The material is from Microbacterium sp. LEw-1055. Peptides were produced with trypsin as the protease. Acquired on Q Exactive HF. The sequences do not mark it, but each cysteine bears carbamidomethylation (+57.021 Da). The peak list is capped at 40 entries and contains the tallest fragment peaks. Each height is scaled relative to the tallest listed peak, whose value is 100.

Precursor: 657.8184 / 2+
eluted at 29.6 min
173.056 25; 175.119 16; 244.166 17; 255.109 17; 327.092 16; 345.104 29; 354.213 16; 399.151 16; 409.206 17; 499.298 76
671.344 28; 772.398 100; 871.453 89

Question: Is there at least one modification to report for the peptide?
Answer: No reportable modification.

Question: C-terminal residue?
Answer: R, that is, arginine.

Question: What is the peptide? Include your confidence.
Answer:
- GDGDVVTGDQPVR (high)

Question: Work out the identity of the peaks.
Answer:
ion	m/z
b2	173.056
y1	175.119
b4-H2O	327.092
b4	345.104
y3-NH3	354.213
y4	499.298
y6	671.344
y7	772.398
y8	871.453

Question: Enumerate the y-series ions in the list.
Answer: y1, y4, y6, y7 and y8.